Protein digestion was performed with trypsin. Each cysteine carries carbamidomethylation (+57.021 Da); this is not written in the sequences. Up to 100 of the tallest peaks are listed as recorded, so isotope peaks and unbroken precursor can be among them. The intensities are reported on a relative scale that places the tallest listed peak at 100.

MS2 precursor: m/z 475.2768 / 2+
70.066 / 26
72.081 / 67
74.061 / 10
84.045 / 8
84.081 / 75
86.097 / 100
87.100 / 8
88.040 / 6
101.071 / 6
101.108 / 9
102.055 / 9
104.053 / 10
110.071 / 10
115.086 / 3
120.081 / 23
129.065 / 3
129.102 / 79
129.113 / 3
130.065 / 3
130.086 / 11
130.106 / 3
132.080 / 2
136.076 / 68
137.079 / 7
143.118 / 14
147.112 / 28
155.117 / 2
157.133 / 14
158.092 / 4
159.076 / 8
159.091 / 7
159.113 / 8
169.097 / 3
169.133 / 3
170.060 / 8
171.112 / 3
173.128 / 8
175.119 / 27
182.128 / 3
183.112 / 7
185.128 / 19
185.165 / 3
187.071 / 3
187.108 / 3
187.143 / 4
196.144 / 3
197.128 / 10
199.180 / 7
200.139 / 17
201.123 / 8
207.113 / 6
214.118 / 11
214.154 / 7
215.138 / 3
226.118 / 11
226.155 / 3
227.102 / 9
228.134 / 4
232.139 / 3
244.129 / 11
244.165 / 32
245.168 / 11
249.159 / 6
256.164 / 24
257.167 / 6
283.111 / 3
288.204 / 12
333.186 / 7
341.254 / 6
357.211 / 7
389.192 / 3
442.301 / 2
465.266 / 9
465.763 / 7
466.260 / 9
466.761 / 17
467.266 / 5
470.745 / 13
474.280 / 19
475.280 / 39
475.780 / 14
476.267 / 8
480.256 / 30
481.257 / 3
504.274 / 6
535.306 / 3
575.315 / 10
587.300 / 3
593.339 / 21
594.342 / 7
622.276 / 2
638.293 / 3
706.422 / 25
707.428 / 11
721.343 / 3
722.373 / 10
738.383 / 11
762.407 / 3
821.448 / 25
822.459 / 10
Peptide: KDLIFTGR
ID confidence: 0.99
Formula: C43H72N12O12; Calculated mass: 948.5393 Da; Explained intensity: 36%; Bond coverage: 7 of 7; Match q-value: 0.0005; Observed mass: 948.539 Da; Order not fixed by the main ion series: none
Explained peaks: 175.119 [y1+ +R]; 232.139 [y2+ +G]; 333.186 [y3+ +T]; 480.256 [y4+ +F]; 593.339 [y5+ +I]; 706.422 [y6+ +L]; 821.448 [y7+ +D]; 244.129 [b2+ +KD]; 357.211 [b3+ +L]; 158.092 [y1-NH3+]; 226.118 [b2-H2O+]; 227.102 [b2-NH3+]; 101.108 [a1+]; 466.761 [prec-NH3++]; 74.061 [imm(T)]; 84.081 [imm(K-NH3)]; 86.097 [imm(L/I)]; 88.040 [imm(D)]; 120.081 [imm(F)]; 129.113 [imm(R)]; 87.100 [imm(L/I) M+1]; 467.266 [prec-NH3++ M+1]; 481.257 [y4+ M+1]; 594.342 [y5+ M+1]; 707.428 [y6+ M+1]; 822.459 [y7+ M+1]